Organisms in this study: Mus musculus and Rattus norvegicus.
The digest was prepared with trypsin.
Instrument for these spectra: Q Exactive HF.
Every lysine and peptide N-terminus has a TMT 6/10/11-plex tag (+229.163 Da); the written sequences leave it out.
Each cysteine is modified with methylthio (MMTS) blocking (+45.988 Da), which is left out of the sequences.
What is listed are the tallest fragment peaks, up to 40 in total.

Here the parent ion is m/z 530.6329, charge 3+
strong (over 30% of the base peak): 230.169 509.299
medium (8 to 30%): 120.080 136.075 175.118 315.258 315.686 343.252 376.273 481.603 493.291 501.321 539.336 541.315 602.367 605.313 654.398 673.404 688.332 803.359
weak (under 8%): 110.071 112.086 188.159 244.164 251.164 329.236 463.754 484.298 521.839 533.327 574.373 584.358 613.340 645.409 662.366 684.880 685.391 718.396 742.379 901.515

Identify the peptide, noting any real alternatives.
LM(ox)DLLEEGLRR (high, 99%)

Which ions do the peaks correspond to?
imm(R-17) 112.086, y1 175.118, cleaved tag 230.169, y4^2 251.164, a1 315.258, y5^2 315.686, b1 343.252, y4-17 484.298, y8^2 493.291, y4 501.321, p-64^3 509.299, b3-64 541.315, b3 605.313, y5-17 613.340, b4-64 654.398, b4 718.396, y6-17 742.379

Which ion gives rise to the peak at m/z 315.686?
That peak, m/z 315.686, is y5^2: the last 5 residues (EGLRR), charge 2+.

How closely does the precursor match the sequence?
Calc. m/z 530.6343, error -2.6 ppm.

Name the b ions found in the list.
b1, b3 and b4.